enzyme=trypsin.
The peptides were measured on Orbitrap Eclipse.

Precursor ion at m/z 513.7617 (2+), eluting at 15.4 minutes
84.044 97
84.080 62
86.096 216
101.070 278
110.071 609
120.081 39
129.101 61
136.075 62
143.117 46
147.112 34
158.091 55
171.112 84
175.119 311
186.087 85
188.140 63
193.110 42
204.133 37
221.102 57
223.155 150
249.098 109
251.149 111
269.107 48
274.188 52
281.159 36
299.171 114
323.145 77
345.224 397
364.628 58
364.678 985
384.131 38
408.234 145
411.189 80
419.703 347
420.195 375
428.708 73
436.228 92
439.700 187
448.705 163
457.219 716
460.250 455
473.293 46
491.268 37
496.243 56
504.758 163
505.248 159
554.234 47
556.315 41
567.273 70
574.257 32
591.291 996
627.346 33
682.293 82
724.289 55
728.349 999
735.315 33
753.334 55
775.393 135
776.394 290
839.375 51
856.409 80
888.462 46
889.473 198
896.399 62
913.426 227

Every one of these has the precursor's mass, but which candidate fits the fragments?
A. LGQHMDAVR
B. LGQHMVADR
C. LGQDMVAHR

Option: A; peptide: LGQHMDAVR. How many b and y ions match? 17 for A, 13 for B and 9 for C.

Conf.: 0.99
Ions assigned:
y1 175.119
y2 274.188
y3 345.224
y4 460.250
y5 591.291
y6 728.349
y6++ 364.678
y7 856.409
y7++ 428.708
y8 913.426
y8++ 457.219
b2 171.112
b3 299.171
b4 436.228
b5 567.273
b6 682.293
b7 753.334
y1-NH3 158.091
y7-NH3 839.375
y7-H2O++ 419.703
y7-NH3++ 420.195
y8-NH3 896.399
y8-NH3++ 448.705
b3-H2O 281.159
a2 143.117
a4 408.234
p-H2O++ 504.758
p-NH3++ 505.248
internal GQ 186.087
internal HM 269.107
internal GQH 323.145
internal HMD 384.131
immonium Q-NH3 84.044
immonium L/I 86.096
immonium Q 101.070
immonium H 110.071